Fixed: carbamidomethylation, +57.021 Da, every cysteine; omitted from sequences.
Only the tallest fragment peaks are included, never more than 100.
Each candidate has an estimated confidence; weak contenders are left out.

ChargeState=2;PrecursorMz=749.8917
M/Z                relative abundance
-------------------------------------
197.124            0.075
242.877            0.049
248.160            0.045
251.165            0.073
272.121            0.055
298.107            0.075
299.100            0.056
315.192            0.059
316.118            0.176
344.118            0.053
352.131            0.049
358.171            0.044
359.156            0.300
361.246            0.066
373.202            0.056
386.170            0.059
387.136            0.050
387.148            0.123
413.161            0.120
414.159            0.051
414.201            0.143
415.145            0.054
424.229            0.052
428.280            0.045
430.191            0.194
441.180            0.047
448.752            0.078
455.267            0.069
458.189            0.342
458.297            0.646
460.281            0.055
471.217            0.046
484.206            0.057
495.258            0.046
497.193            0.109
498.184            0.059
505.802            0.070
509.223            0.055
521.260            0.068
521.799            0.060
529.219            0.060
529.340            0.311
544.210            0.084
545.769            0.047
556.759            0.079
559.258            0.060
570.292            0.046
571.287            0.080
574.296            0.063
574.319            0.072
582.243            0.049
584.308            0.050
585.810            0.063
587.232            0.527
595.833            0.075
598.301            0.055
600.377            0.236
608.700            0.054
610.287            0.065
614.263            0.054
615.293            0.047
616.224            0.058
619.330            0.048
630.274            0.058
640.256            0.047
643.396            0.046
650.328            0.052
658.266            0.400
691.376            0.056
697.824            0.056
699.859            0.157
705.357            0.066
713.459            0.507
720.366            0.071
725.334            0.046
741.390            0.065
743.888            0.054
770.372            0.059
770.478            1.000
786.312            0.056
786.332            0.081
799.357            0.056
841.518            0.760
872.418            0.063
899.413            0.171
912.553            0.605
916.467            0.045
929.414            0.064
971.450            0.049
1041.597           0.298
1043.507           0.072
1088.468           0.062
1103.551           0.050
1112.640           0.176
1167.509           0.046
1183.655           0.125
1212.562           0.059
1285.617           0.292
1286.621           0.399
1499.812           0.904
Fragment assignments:
770.478	y8
841.518	y9
458.297	y4
912.553	y10
587.232	b6
713.459	y7
658.266	b7
458.189	b5
529.340	y5
359.156	a4
1041.597	y11
600.377	y6
430.191	a5
316.118	b3
1112.640	y12
899.413	b10
1183.655	y13
387.148	b4
786.332	b9
298.107	b3-H2O
361.246	y3
741.390	parent-NH3^2
630.274	a7
640.256	b7-H2O
248.160	y2
Candidate: AEDAAEAAGLAAPLTK
Confidence: high
Not ruled out: none in contention
Explained intensity: 55%; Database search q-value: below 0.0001; Protein match: Bifunctional purine biosynthesis protein PurH (purH, Q57B71)

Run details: The sample was taken from Brucella abortus. Sample details: material: cell lysate; extract: Strep-tag affinity pull-down of MpcA (MagStrep XT beads). The digestion used trypsin. Tandem mass spectra were obtained on timsTOF Pro.